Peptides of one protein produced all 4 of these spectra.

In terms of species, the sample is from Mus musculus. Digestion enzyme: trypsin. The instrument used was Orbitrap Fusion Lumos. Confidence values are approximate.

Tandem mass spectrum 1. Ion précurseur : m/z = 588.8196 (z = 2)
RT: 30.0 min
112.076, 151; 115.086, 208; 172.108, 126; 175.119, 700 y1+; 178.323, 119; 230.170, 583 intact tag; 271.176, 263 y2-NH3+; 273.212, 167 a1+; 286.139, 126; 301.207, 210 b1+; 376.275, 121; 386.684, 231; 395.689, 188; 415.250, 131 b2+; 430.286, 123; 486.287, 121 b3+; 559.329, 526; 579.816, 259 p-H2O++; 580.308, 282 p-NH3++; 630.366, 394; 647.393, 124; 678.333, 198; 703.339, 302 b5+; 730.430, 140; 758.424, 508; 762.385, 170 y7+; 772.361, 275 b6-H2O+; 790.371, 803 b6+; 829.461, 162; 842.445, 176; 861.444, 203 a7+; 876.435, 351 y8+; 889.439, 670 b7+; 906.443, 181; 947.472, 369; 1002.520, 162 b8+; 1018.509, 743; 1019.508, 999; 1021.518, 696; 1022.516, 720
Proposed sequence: [+229.1629]-ANACNSVIR [very high]

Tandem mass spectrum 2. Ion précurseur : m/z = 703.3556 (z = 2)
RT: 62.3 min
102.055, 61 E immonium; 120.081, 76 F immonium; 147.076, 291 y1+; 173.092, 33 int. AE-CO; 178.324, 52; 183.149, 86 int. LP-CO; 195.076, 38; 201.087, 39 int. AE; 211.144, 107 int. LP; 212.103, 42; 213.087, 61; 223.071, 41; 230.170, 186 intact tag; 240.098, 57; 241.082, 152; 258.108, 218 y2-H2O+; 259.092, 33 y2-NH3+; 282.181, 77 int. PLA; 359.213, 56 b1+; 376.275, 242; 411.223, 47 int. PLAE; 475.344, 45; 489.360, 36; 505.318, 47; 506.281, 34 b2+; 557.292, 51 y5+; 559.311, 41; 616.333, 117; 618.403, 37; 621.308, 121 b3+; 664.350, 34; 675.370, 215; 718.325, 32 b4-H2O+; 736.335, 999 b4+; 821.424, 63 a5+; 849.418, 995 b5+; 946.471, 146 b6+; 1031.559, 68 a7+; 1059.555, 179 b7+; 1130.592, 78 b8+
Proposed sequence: [+229.1629]-EFDDLPLAEQ [very high]

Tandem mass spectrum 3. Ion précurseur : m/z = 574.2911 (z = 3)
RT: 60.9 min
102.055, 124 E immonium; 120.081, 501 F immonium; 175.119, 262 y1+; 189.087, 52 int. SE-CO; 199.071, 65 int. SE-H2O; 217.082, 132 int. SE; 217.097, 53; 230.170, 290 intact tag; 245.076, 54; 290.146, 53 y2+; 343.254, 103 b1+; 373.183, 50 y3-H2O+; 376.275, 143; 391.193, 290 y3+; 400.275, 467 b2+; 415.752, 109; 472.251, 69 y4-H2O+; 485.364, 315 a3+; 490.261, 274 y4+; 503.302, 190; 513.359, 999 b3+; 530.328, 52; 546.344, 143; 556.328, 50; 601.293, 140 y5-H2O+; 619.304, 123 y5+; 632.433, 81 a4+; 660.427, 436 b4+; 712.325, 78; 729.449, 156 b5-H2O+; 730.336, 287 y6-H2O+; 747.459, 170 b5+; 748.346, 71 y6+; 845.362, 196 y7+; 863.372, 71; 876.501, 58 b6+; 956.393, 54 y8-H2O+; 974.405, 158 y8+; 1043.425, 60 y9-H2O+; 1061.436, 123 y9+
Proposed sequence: [+229.1629]-IGIFSEN[-17.0265]EEVTDR [high]

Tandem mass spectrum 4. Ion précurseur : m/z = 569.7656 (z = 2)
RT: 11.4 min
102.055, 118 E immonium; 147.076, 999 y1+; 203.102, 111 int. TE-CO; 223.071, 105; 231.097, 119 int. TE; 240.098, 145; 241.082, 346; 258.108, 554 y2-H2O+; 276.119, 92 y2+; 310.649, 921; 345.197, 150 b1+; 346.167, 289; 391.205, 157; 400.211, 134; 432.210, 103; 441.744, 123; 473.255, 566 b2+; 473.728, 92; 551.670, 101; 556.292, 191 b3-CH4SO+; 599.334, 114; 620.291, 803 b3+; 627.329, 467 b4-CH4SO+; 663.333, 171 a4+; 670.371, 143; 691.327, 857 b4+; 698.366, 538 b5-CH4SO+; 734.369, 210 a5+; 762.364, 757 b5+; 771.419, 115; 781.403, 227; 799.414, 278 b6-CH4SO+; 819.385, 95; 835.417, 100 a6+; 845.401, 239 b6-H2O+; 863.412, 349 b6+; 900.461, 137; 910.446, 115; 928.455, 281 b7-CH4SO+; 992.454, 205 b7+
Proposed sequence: [+229.1629]-DQM[+15.9949]AATEQ [very high]

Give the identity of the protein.
Sarcoplasmic/endoplasmic reticulum calcium ATPase 1 (Atp2a1, Q8R429).

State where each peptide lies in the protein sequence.
DQMAATEQ (237-244), ANACNSVIR (468-476), IGIFSENEEVTDR (639-651), EFDDLPLAEQ (657-666).

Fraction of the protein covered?
The covered part amounts to 40 of 994 residues (4%).